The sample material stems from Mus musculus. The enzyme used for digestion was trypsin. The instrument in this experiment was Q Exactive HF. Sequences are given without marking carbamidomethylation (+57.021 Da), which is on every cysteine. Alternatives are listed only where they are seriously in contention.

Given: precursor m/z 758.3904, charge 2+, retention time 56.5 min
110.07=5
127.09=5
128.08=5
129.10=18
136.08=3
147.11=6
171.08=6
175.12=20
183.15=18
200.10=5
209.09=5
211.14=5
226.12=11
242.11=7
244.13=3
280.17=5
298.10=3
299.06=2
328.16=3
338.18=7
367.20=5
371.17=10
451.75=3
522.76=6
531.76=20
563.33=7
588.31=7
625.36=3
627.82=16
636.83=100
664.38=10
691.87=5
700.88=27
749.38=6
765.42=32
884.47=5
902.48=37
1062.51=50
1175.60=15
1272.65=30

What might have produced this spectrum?
DKPICHTTGAFLR (99%)

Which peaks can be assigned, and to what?
imm(H) 110.07; y1 175.12; PI-CO internal 183.15; PI internal 211.14; b2-H2O 226.12; b2 244.13; CH internal 298.10; PIC internal 371.17; y8(2+) 451.75; y9-H2O(2+) 522.76; y9(2+) 531.76; y5 563.33; y10(2+) 588.31; y11-H2O(2+) 627.82; y11(2+) 636.83; y6 664.38; y12-H2O(2+) 691.87; y12(2+) 700.88; precursor-H2O(2+) 749.38; y7 765.42; y8-H2O 884.47; y8 902.48; y9 1062.51; y10 1175.60; y11 1272.65

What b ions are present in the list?
b2.